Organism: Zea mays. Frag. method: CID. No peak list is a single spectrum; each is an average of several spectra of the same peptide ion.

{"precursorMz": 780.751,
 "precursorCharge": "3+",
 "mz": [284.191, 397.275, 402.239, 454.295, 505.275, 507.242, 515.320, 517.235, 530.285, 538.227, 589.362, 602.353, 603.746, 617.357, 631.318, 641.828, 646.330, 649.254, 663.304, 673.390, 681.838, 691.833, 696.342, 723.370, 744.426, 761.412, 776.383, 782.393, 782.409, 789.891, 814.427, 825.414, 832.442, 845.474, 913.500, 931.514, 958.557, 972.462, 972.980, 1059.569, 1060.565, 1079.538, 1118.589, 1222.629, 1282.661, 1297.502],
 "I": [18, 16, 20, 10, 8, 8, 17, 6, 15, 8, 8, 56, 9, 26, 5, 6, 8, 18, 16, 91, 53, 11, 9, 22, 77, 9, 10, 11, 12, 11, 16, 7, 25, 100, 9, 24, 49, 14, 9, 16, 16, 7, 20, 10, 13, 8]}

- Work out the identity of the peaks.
  * 402.239 = y3
* 515.320 = y4
* 602.353 = y5
* 673.390 = y6
* 744.426 = y7
* 845.474 = y8
* 958.557 = y9
* 1118.589 = y10
* 972.462 = y18^2+
* 284.191 = b3
* 397.275 = b4
* 454.295 = b5
* 617.357 = b6
* 761.412 = b8
* 832.442 = b9
* 931.514 = b10
* 1059.569 = b11
* 1222.629 = b12
* 696.342 = y12-H2O^2+
* 825.414 = y15-NH3^2+
* 814.427 = b9-H2O
* 913.500 = b10-H2O
* 589.362 = a6
* 538.227 = int YC(cam)LT
* 972.980 = y18^2+ 13C
* 1060.565 = b11 13C

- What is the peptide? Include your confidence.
  VALLGYGSAVQYC(cam)LTAASLVQR
Confidence: 0.99

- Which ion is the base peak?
  Ion: y8. m/z: 845.474. Corresponds to the last 8 residues (TAASLVQR), charge 1+.

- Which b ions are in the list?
  b3, b4, b5, b6, b8, b9, b10, b11 and b12.

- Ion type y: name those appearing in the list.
  y3, y4, y5, y6, y7, y8, y9, y10 and y18.